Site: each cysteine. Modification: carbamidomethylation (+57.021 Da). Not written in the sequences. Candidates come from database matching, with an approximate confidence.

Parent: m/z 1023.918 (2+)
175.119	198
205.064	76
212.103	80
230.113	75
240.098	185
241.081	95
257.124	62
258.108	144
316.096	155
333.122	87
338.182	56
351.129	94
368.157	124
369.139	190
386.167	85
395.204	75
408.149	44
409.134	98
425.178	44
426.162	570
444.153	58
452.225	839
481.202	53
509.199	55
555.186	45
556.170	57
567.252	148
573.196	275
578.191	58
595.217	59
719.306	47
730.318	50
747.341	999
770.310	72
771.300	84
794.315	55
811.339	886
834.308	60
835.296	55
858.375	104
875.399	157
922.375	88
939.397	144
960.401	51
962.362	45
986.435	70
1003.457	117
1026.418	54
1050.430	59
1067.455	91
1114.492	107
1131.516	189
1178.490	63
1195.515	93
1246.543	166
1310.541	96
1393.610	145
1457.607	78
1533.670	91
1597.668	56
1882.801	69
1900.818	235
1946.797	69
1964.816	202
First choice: QEQGM(+15.99)FDQQQPM(+15.99)DGGYR [almost certain]
Theoretical neutral mass: 2045.8207 Da | Cleavages seen: 13 of 16
Fragment assignments:
175.119	y1
205.064	internal-GM(+15.99)
230.113	a2
240.098	b2-H2O
241.081	b2-NH3
257.124	internal-QQ
258.108	b2
333.122	internal-QGM(+15.99)
338.182	y2
368.157	b3-H2O
369.139	b3-NH3
386.167	b3
395.204	y3
425.178	b4-H2O
426.162	b4-NH3
452.225	y4
567.252	y5
573.196	b5-NH3
747.341	y7-CH4SO
794.315	y7-NH3
811.339	y7
834.308	b7-H2O
835.296	b7-NH3
875.399	y8-CH4SO
922.375	y8-NH3
939.397	y8
962.362	b8-H2O
1003.457	y9-CH4SO
1050.430	y9-NH3
1067.455	y9
1131.516	y10-CH4SO
1178.490	y10-NH3
1195.515	y10
1246.543	y11-CH4SO
1310.541	y11
1393.610	y12-CH4SO
1457.607	y12
1597.668	y14-CH4SO

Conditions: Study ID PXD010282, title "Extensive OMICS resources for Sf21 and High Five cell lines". Species in the dataset: Spodoptera frugiperda and Trichoplusia ni. Conditions of this sample: strain: Sf21; material: cells; extract: tryptic peptides, high pH reversed-phase prefractionated; method: MaxQuant Andromeda peak list, HCD FTMS. Peptides were generated by digestion with trypsin. Fragment m/z values are singly charged equivalents where a charge could be assigned, and as recorded otherwise.